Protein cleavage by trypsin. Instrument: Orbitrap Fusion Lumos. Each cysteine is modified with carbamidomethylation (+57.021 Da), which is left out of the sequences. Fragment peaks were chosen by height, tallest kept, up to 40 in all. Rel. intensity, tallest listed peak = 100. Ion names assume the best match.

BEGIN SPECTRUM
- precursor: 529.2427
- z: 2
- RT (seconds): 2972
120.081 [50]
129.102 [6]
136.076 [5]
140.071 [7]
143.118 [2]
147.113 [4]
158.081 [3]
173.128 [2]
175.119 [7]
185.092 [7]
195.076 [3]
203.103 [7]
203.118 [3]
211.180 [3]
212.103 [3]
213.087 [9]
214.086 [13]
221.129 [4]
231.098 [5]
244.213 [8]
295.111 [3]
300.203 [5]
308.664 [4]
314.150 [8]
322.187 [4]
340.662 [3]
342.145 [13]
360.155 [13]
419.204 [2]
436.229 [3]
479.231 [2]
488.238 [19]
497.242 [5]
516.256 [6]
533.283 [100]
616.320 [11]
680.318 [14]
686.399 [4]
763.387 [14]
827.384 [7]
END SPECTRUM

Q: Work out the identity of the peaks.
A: 175.119 y1 | 322.187 y2 | 436.229 y3 | 533.283 y4 | 680.318 y5 | 340.662 y5^2 | 827.384 y6 | 231.098 b2 | 419.204 y3-17 | 516.256 y4-17 | 616.320 y5-64 | 308.664 y5-64^2 | 763.387 y6-64 | 213.087 b2-18 | 360.155 b3-18 | 203.103 a2 | 497.242 precursor-64^2 | 212.103 internal-PN | 295.111 internal-FM[+15.9949] | 120.081 F immonium

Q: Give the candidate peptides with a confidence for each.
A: ETFM[+15.9949]PNFR
P(correct): 0.99

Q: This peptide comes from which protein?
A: 3-ketoacyl-CoA synthase (EHI_158240, C4M2E3), residues 400 to 407.

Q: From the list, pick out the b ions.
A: b2.

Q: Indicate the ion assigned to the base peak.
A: At m/z 533.283 the ion is y4, which denotes the last 4 residues (PNFR), charge 1+.